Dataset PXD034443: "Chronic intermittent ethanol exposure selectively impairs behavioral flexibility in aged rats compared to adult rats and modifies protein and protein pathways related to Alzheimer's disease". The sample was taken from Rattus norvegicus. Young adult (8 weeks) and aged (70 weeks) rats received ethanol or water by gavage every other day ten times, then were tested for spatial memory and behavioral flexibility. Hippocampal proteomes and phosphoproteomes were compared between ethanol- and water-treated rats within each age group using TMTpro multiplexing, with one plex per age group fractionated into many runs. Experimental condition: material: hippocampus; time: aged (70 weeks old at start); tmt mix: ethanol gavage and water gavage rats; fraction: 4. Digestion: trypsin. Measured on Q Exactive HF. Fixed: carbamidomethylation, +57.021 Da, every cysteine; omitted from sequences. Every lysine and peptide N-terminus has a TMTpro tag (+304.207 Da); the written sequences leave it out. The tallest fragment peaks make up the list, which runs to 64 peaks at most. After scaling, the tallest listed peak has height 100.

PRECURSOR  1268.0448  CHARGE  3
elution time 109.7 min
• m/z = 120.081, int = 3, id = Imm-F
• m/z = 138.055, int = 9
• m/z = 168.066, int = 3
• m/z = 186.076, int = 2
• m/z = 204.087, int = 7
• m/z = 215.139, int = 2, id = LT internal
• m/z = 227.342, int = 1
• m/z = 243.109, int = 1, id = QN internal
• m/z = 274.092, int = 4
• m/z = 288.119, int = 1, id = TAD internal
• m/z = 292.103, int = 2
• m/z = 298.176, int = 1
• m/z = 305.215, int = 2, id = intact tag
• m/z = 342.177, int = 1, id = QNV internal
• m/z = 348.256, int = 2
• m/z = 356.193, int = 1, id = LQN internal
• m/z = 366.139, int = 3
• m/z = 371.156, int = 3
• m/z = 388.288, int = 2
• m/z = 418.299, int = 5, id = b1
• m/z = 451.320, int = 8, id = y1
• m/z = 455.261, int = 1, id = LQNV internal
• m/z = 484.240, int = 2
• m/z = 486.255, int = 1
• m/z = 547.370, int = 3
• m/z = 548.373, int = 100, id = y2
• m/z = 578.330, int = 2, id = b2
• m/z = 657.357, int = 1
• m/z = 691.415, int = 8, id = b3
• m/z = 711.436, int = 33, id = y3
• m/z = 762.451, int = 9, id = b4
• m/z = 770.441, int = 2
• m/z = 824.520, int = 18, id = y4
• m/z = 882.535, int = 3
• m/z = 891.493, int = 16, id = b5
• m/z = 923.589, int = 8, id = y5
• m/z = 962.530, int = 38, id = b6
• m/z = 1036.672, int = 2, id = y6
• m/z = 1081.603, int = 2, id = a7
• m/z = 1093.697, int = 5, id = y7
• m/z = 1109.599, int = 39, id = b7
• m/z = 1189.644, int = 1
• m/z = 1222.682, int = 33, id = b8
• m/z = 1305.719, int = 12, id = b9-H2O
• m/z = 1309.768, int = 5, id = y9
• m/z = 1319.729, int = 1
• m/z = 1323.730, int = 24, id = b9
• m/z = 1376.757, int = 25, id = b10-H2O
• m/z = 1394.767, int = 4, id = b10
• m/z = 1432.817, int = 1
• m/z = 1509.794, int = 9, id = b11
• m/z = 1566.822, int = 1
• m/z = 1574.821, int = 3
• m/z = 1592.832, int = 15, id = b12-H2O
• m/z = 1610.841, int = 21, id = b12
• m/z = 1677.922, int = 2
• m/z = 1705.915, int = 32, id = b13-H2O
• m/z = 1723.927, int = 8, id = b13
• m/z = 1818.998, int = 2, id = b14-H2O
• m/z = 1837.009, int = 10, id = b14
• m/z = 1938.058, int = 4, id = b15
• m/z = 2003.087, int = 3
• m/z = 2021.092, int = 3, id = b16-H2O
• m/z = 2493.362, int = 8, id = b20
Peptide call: ICLAEAFLTADTILTTLQNVSEGLVLYPK
Probability: 99%
Elemental formula: C161[13C]14H287N35[15N]4O51S
Calculated mass: 3801.1135 Da
Precursor mass error: -0.2 ppm
Intensity explained: 89%
Cleavages seen: 23 of 28
From protein: Adenylosuccinate lyase (Adsl, A6HSY1)
Protein positions: 339-367
Precursor neutral mass: 3801.113 Da
Stretches of unproven order: T16-V20, S21-E22